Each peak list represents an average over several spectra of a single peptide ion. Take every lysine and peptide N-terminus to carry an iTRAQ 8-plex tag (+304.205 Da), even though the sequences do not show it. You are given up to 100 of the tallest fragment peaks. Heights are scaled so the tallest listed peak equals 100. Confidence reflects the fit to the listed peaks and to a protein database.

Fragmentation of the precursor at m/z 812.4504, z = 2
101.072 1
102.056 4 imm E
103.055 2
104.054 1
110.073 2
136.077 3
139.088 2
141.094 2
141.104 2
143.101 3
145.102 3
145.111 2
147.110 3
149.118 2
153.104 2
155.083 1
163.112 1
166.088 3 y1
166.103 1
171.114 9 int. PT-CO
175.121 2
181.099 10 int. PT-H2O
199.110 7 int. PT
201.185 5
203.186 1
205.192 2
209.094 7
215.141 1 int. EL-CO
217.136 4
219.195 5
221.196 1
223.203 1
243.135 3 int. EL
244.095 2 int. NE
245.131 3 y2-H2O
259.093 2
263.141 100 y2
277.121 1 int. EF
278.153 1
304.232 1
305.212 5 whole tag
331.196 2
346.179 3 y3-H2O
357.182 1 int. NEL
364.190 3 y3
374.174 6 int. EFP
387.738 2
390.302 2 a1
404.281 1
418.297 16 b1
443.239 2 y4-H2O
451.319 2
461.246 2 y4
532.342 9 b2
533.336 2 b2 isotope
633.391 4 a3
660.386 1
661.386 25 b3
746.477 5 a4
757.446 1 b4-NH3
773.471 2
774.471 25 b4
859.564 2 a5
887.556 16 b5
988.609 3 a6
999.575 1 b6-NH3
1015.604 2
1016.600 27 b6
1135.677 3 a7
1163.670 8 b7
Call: LNELLEFPTPF
How sure: 0.99
Mods: only the fixed ones; Elemental formula: C71[13C]7H118N15[15N]O21; Calculated mass: 1622.8863 Da; Explained intensity: 80%; Backbone bonds with an ion: 10 of 10; Protein: UPF0250 protein YbeD (ybeD, P0A8J4); Organism: Escherichia coli; Residues the ladder does not order: none

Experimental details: The analysed material came from Escherichia coli. Fragment ions were generated by HCD.